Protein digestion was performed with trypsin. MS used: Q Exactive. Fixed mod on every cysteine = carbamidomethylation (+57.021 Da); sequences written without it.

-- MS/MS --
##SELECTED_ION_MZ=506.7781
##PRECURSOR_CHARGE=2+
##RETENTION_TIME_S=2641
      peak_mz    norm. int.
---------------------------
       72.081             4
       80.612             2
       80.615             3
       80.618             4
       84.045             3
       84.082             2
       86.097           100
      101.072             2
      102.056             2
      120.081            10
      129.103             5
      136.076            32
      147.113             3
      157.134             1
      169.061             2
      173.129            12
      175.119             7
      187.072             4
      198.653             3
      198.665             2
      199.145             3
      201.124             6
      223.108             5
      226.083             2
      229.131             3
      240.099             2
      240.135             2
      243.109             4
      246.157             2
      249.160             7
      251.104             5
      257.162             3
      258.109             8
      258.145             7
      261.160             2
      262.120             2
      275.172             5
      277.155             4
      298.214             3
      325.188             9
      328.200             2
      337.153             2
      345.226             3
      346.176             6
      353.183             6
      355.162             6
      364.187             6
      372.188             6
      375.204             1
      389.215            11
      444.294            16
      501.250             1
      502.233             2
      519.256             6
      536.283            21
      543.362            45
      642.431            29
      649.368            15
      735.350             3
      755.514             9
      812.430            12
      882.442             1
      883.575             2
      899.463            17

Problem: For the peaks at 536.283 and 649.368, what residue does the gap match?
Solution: Taking the difference yields 113.085, in agreement with leucine or isoleucine (L/I), residue mass 113.084.

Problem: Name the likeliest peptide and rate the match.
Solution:
- ISYLFNQK, probability 0.99

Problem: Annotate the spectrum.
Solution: 84.045 (imm. Q-NH3) | 84.082 (imm. K-NH3) | 86.097 (imm. L/I) | 101.072 (imm. Q) | 120.081 (imm. F) | 129.103 (y1-H2O) | 136.076 (imm. Y) | 147.113 (y1) | 173.129 (a2) | 201.124 (b2) | 223.108 (internal SY-CO) | 243.109 (internal NQ) | 249.160 (internal YL-CO) | 251.104 (internal SY) | 257.162 (y2-H2O) | 258.145 (y2-NH3) | 261.160 (internal LF) | 262.120 (internal FN) | 275.172 (y2) | 277.155 (internal YL) | 325.188 (y5++) | 346.176 (b3-H2O) | 364.187 (b3) | 372.188 (y3-NH3) | 375.204 (internal LFN) | 389.215 (y3) | 519.256 (y4-NH3) | 536.283 (y4) | 649.368 (y5) | 812.430 (y6) | 882.442 (y7-NH3) | 899.463 (y7)
Likely co-fragmented peptide: EGALVVVVAR/2 at m/z 506.81, with 175.119 (y1) | 187.072 (b2) | 246.157 (y2) | 258.109 (b3) | 345.226 (y3) | 444.294 (y4) | 543.362 (y5) | 642.431 (y6) | 755.514 (y7) | 883.575 (y9)